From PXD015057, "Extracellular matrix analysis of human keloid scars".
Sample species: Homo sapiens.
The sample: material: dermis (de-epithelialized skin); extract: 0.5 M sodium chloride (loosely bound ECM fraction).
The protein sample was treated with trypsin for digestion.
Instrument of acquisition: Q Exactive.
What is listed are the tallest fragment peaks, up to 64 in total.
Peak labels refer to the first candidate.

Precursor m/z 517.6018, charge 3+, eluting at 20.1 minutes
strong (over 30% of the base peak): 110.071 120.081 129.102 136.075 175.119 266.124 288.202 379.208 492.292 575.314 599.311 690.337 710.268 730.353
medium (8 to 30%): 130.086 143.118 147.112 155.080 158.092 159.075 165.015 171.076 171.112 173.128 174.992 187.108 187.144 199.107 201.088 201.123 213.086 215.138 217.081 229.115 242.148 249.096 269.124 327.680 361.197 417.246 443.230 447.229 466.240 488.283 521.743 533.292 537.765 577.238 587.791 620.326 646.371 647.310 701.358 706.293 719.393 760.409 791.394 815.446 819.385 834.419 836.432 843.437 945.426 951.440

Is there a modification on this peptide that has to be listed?
Nope.

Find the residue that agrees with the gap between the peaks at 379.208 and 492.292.
The two peaks differ by 113.084; this matches leucine or isoleucine (L/I), residue mass 113.084.

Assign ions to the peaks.
175.12 [y1 +R], 288.20 [y2 +I], 417.25 [y3 +E], 488.28 [y4 +A], 575.31 [y5 +S], 690.34 [y6 +D], 791.39 [y7 +T], 266.12 [b2 +HQ], 379.21 [b3 +I], 492.29 [b4 +L], 646.37 [b6 +PG], 760.41 [b7 +N], 158.09 [y1-NH3], 945.43 [y9-NH3], 521.74 [y10-NH3²⁺], 249.10 [b2-NH3], 361.20 [b3-H2O], 155.08 [internal-PG], 159.08 [internal-SA], 201.09 [internal-AE], 217.08 [internal-TD], 242.15 [internal-QI], 269.12 [internal-PGN], 110.07 [imm H]

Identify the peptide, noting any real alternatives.
HQILPGNTDSAEIR
Conf.: firm

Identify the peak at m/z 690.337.
m/z 690.337 = y6; the last 6 residues (DSAEIR), charge 1+.

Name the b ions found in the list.
b2, b3, b4, b6 and b7.

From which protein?
Collagen alpha-1(VII) chain (COL7A1, Q02388), residues 819 to 832.

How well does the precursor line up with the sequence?
Calculation gives m/z 517.6022, hence an error of -0.8 ppm.